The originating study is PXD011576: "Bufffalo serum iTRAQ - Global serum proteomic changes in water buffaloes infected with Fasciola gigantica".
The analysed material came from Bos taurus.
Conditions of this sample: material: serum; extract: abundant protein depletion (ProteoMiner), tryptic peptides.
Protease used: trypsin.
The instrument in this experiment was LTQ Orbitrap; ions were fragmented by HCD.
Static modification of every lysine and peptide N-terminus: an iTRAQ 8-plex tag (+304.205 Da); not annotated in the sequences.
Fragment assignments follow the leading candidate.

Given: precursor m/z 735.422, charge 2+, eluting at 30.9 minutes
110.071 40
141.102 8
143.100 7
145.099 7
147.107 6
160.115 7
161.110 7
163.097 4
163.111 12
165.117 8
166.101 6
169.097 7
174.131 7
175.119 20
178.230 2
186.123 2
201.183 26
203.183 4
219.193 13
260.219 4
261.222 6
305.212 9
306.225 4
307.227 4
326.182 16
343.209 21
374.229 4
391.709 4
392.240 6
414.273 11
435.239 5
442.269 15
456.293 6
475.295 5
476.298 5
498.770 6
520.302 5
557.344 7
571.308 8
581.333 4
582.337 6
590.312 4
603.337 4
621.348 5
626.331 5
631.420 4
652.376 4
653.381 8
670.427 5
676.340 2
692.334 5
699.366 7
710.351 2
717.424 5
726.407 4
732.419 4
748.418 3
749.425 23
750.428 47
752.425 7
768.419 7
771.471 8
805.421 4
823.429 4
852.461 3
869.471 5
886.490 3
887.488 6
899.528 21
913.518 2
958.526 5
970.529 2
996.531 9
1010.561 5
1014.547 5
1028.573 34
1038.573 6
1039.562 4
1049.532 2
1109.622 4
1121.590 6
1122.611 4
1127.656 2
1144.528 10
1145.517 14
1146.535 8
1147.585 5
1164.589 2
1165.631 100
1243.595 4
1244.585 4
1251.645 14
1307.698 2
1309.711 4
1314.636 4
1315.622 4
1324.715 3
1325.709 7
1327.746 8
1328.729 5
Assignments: 110.071 imm H | 175.119 y1 | 305.212 tag ion | 326.182 y3-NH3 | 343.209 y3 | 414.273 a1 | 442.269 b1 | 456.293 y4 | 498.770 b6-H2O²⁺ | 557.344 y5 | 571.308 b2 | 670.427 y6 | 699.366 b3 | 726.407 precursor-H2O²⁺ | 771.471 y7 | 899.528 y8 | 913.518 b5 | 996.531 b6-H2O | 1010.561 y9-H2O | 1014.547 b6 | 1028.573 y9 | 1109.622 b7-H2O | 1127.656 b7
ID: HQ(+0.98)QTITIPAR
P(correct): 0.99
Share of listed intensity explained: 31%
Backbone bonds with an ion: 8 of 9
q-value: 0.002
Measured neutral mass: 1468.829 Da
Order not shown by the fragments: P8-A9